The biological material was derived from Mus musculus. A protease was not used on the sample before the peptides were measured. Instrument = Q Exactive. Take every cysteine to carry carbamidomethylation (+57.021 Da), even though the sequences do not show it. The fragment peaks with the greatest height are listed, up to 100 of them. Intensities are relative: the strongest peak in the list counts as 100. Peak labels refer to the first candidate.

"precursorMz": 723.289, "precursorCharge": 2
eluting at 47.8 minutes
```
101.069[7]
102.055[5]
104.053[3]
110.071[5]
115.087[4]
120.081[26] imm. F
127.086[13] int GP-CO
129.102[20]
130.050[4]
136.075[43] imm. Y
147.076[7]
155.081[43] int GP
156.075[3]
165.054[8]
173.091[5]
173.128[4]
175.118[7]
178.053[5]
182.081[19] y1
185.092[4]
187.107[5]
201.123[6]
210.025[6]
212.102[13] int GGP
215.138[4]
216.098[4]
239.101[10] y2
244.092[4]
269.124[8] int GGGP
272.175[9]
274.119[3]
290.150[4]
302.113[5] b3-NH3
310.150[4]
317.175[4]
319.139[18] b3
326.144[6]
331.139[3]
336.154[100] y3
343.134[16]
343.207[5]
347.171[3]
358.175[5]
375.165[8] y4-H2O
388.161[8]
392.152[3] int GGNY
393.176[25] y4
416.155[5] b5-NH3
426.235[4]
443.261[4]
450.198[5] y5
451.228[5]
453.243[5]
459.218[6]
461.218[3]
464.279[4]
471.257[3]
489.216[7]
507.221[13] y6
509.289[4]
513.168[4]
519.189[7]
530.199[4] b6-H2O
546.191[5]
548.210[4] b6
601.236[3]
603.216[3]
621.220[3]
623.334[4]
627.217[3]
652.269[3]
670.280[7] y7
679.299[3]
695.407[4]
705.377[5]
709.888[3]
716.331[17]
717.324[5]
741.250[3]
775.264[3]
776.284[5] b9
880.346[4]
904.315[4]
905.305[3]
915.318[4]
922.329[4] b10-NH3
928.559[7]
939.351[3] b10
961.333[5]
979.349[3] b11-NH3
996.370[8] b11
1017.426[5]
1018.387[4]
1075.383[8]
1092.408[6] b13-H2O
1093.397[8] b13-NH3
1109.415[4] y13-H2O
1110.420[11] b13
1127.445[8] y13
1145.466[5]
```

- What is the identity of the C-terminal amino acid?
  It is tyrosine (Y).

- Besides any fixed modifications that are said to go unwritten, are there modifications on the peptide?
  No, nothing to report.

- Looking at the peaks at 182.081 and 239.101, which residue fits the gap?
  Measured gap 57.020 versus residue mass 57.021: a match to glycine (G).

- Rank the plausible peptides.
  NGFGGDGGNYGGGPGY
Confidence: 0.99
Also possible: -

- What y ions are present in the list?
  y1, y2, y3, y4, y5, y6, y7 and y13.

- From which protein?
  Heterogeneous nuclear ribonucleoprotein A3 (Hnrnpa3, Q8BG05), residues 268 to 283; the same sequence is also encoded elsewhere (other genes: 1).

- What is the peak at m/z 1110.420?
  The peak at m/z 1110.420 is b13: the first 13 residues (NGFGGDGGNYGGG), charge 1+.

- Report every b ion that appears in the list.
  b3, b6, b9, b10, b11 and b13.